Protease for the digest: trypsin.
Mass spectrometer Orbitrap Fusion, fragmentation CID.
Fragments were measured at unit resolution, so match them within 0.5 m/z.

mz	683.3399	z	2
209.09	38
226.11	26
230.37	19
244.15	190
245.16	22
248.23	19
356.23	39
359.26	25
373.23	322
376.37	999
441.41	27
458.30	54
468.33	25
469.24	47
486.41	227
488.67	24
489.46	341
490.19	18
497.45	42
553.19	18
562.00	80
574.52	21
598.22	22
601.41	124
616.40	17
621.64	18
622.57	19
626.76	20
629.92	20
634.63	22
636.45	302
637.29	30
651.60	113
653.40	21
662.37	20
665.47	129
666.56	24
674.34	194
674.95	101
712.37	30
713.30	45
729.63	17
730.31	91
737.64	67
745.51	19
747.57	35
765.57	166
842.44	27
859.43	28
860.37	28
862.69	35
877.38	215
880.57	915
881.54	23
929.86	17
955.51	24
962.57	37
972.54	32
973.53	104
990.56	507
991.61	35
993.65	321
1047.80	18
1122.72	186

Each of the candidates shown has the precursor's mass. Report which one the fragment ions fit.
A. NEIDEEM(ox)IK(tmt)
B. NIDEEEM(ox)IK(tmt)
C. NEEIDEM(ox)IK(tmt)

C.

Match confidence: 99%
Ions assigned:
| m/z | ion |
|---|---|
| 376.37 | y(1) |
| 880.57 | y(5) |
| 990.56 | b(8) |
| 489.46 | y(2) |
| 373.23 | b(3) |
| 993.65 | y(6) |
| 636.45 | y(3) |
| 486.41 | b(4) |
| 877.38 | b(7) |
| 674.34 | precursor-H2O++ |
| 244.15 | b(2) |
| 1122.72 | y(7) |
| 765.57 | y(4) |
| 601.41 | b(5) |
| 973.53 | b(8)-NH3 |
| 730.31 | b(6) |
| 562.00 | y(7)++ |
| 458.30 | a(4) |
| 469.24 | b(4)-NH3 |
| 713.30 | b(6)-NH3 |
| 497.45 | y(6)++ |
| 356.23 | b(3)-NH3 |
| 962.57 | a(8) |
| 862.69 | y(5)-H2O |
| 991.61 | b(8) isotope |
| 747.57 | y(4)-H2O |
| 972.54 | b(8)-H2O |
| 712.37 | b(6)-H2O |
| 637.29 | y(3) isotope |
| 860.37 | b(7)-NH3 |
| 859.43 | b(7)-H2O |
| 226.11 | b(2)-H2O |
| 359.26 | y(1)-NH3 |
| 468.33 | b(4)-H2O |
| 881.54 | y(5) isotope |